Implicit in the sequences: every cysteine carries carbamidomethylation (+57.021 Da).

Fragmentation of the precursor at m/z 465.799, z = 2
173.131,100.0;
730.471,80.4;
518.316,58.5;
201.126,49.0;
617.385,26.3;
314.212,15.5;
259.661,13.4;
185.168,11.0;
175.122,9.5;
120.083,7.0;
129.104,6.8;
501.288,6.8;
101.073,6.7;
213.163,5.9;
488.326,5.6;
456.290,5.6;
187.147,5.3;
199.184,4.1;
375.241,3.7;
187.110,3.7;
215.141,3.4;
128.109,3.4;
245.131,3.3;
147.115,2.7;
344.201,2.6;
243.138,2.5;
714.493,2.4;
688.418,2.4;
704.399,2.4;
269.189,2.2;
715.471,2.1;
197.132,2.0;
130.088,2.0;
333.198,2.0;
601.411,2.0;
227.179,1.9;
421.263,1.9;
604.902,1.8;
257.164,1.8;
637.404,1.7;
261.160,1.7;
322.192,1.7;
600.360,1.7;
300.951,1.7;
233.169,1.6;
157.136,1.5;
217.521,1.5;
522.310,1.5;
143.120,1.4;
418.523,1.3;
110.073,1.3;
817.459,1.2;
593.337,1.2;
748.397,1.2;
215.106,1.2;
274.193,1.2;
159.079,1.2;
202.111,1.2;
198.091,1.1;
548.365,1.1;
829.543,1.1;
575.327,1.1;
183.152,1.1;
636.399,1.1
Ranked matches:
1. TVIVPFVR - very strong
Calculated monoisotopic mass: 929.5698 Da
Matched intensity: 79%
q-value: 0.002
Precursor neutral mass: 929.583 Da
Peptide ends: one end was not made by the enzyme
Stretches of unproven order: none
Fragment annotation:
mz,ion
175.12,y1
274.19,y2
421.26,y3
518.32,y4
259.66,y4^2+
617.39,y5
730.47,y6
829.54,y7
201.13,b2
314.21,b3
257.16,y2-17
501.29,y4-17
600.36,y5-17
173.13,a2
185.17,internal VI-28
197.13,internal VP
213.16,internal VI
245.13,internal PF
344.20,internal VPF
120.08,F immonium

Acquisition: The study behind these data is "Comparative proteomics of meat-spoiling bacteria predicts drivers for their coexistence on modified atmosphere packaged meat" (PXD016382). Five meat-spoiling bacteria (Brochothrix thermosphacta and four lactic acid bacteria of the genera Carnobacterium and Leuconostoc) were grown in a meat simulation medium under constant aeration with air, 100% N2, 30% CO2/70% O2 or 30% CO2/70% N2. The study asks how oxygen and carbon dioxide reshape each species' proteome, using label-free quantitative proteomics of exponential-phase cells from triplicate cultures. Recorded for this sample: material: bacterial cells; medium: meat simulation medium; time: exponential growth phase. Proteins were cut into peptides with trypsin. The spectra come from Q Exactive HF-X, and fragmentation was by HCD.